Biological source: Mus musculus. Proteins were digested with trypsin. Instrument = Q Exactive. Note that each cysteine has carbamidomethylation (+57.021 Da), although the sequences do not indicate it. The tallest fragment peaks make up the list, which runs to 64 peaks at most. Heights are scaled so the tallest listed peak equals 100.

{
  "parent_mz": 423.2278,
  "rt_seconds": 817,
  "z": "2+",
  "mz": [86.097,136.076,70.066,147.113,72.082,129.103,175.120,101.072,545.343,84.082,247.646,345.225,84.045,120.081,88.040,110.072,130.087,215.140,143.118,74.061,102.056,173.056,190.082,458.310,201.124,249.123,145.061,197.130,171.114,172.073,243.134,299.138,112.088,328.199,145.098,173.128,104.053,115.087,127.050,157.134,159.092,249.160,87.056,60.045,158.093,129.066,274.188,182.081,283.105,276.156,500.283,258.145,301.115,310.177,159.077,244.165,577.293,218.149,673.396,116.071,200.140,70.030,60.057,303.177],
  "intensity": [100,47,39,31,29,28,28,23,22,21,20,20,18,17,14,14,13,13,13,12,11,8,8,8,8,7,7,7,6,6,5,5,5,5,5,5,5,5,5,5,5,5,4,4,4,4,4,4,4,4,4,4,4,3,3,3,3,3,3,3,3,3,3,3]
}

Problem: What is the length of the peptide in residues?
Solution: The peptide has 8 residues.

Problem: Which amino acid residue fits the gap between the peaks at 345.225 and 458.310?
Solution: That is a gap of 113.085, so it matches leucine or isoleucine (L/I) (residue mass 113.084).

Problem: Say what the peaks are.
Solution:
175.120,y1 +R
345.225,y3 +GI
458.310,y4 +L
545.343,y5 +S
673.396,y6 +Q
173.056,b2 +DG
301.115,b3 +Q
158.093,y1-NH3
328.199,y3-NH3
283.105,b3-H2O
88.040,a1
145.061,a2
258.145,int SLG
60.045,immonium S
84.045,immonium Q-NH3
86.097,immonium L/I
101.072,immonium Q
112.088,immonium R-NH3

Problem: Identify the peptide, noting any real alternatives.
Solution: DGQSLGIR
Estimated confidence: 98%
Also possible: -

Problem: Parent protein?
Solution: InaD-like protein (Patj, Q63ZW7), residues 372 to 379.